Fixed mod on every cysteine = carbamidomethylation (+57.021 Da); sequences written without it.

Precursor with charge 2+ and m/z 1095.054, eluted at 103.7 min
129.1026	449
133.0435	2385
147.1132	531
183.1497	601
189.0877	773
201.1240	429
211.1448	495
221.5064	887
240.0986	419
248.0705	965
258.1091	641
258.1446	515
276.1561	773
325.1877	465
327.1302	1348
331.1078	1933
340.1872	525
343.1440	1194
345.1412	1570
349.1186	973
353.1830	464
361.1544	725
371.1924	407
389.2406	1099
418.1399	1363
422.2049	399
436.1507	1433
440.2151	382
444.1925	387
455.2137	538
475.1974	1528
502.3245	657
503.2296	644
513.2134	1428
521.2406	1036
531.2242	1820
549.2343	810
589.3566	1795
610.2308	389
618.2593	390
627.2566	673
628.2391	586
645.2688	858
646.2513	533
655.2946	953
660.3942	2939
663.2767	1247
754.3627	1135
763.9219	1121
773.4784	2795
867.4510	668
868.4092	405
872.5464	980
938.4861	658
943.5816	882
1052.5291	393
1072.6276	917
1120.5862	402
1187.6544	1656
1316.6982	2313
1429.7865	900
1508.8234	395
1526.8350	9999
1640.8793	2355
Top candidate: STCSLNPIEDEAVIASLLEK (near certain, 99%)
Modifications: only the fixed ones
Calculated monoisotopic mass: 2188.0933 Da
Intensity explained: 79%
Protein: RNA cytosine C(5)-methyltransferase NSUN2 (NSUN2, Q08J23)
Species: Homo sapiens
Neutral mass: 2188.093 Da
Order not shown by the fragments: S1-T2
Peaks accounted for:
147.1132	y1+
276.1561	y2+
389.2406	y3+
502.3245	y4+
589.3566	y5+
660.3942	y6+
773.4784	y7+
872.5464	y8+
943.5816	y9+
1072.6276	y10+
1187.6544	y11+
1316.6982	y12+
1429.7865	y13+
1526.8350	y14+
763.9219	y14++
1640.8793	y15+
189.0877	b2+
349.1186	b3+
436.1507	b4+
549.2343	b5+
663.2767	b6+
129.1026	y1-H2O+
258.1446	y2-H2O+
1508.8234	y14-H2O+
331.1078	b3-H2O+
418.1399	b4-H2O+
531.2242	b5-H2O+
645.2688	b6-H2O+
646.2513	b6-NH3+
521.2406	a5+
183.1497	int PI-CO
201.1240	int SL
211.1448	int PI
248.0705	int CS
325.1877	int LNP
340.1872	int PIE
343.1440	int CSL-H2O
361.1544	int CSL
455.2137	int PIED
475.1974	int CSLN
655.2946	int PIEDEA
133.0435	Imm-C(cam)

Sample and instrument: The sample under study is from Homo sapiens. Which fragmentation method? HCD.